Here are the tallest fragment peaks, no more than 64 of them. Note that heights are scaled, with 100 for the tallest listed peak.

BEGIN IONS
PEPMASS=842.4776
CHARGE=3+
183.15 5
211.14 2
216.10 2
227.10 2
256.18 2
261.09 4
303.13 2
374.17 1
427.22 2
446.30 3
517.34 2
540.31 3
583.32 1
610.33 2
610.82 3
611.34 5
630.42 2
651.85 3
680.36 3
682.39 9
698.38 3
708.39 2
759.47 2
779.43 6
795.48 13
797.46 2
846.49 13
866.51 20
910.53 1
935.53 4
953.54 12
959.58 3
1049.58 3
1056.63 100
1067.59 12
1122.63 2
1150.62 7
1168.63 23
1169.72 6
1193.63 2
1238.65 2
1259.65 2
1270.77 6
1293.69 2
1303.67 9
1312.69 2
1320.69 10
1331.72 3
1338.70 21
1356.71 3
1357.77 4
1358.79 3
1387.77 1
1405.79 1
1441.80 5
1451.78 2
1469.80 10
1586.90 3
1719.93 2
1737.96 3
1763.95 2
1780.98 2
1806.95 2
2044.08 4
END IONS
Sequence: VRPETVLASNTSTIPISELASVLK [99%]
Elemental formula: C111H193N29O37; Precursor mass error: -0.1 ppm; Intensity explained: 77%; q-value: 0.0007; Neutral mass: 2524.411 Da; Order taken from the database: V1-R2, P3-T5, S21-K24
Ion assignments:
| m/z | ion |
|---|---|
| 1056.63 | y(10) |
| 1168.63 | b(11) |
| 1338.70 | b(13)-H2O |
| 866.51 | b(8) |
| 846.49 | y(8) |
| 795.48 | b(7) |
| 1067.59 | b(10) |
| 953.54 | b(9) |
| 1469.80 | b(14) |
| 682.39 | b(6) |
| 1150.62 | b(11)-H2O |
| 1169.72 | y(11) |
| 1270.77 | y(12) |
| 1441.80 | a(14) |
| 183.15 | int. IP-CO |
| 935.53 | b(9)-H2O |
| 1356.71 | b(13) |
| 540.31 | int. PETVL |
| 959.58 | y(9) |
| 446.30 | y(4) |
| 1049.58 | b(10)-H2O |
| 517.34 | y(5) |
| 256.18 | b(2) |
| 427.22 | int. PETV |
| 630.42 | y(6) |
| 211.14 | int. IP |
| 303.13 | int. SNT |
| 759.47 | y(7) |
| 216.10 | int. NT |
| 227.10 | int. PE |
| 1451.78 | b(14)-H2O |
| 374.17 | int. ASNT |
| 583.32 | b(5) |

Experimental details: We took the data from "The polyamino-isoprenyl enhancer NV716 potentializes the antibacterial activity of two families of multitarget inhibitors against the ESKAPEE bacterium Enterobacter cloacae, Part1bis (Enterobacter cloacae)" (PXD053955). The sample was prepared from Enterobacter cloacae. Peptides were generated by digestion with trypsin. Instrument = Q Exactive Plus. The peak lists were processed by MaxQuant, which moves fragments of known charge to their 1+ m/z.